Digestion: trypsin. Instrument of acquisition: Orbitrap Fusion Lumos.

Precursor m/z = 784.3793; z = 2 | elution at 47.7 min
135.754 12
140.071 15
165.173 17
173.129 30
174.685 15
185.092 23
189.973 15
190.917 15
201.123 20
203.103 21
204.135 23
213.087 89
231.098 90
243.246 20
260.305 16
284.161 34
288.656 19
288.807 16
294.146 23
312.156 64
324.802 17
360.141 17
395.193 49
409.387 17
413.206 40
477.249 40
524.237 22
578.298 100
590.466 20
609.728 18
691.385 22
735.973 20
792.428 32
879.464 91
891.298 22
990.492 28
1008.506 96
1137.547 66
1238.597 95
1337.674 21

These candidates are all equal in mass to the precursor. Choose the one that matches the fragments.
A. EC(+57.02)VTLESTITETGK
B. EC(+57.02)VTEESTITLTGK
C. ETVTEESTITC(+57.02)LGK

The answer is C, ETVTEESTITC(+57.02)LGK. b and y ions matched: 1 for A, 1 for B and 11 for C.

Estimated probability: 0.99
Ions assigned: 204.135 = y_2; 477.249 = y_4; 578.298 = y_5; 691.385 = y_6; 792.428 = y_7; 879.464 = y_8; 1008.506 = y_9; 1137.547 = y_10; 1238.597 = y_11; 1337.674 = y_12; 231.098 = b_2; 990.492 = y_9-H2O; 213.087 = b_2-H2O; 312.156 = b_3-H2O; 413.206 = b_4-H2O; 203.103 = a_2; 173.129 = internal TV-CO; 201.123 = internal TV; 360.141 = internal TEE